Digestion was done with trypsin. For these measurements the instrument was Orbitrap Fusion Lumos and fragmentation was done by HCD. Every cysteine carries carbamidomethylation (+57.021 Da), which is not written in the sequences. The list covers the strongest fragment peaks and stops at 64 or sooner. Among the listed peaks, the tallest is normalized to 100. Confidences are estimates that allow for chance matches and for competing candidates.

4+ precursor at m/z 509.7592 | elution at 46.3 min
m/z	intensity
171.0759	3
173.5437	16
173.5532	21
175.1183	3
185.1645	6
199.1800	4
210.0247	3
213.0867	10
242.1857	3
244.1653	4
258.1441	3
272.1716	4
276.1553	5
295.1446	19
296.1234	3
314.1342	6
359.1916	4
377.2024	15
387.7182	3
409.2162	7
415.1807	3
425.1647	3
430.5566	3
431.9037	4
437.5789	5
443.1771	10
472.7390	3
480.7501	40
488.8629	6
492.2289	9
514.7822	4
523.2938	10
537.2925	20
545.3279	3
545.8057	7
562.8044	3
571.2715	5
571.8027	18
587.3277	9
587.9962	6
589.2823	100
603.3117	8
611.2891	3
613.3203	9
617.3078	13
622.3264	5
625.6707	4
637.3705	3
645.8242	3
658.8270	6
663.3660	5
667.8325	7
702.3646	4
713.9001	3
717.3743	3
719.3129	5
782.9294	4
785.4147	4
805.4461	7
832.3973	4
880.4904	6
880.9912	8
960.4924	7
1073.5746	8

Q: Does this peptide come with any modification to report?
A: No, none to report.

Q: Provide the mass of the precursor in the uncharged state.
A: By the relation M = (m/z − 1.00728) × 4, M is 2035.008 Da.

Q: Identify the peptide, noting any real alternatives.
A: KLFTFHADICTLPDTEK, probability 99%

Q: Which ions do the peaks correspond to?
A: 589.2823 y5, 480.7501 b8^2+, 537.2925 b9^2+, 295.1446 y5^2+, 377.2024 y3, 617.3078 b10^2+, 213.0867 PD internal, 443.1771 PDTE internal, 492.2289 y4, 1073.5746 b9, 667.8325 b11^2+, 960.4924 b8, 658.8270 b11-H2O^2+, 314.1342 PDT internal, 276.1553 y2, 571.2715 y5-H2O, 702.3646 y6, 359.1916 y3-H2O, 637.3705 b5, 387.7182 b6^2+, 296.1234 PDT-H2O internal, 258.1441 y2-H2O, 242.1857 b2

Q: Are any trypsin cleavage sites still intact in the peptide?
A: After K1; 1 in total.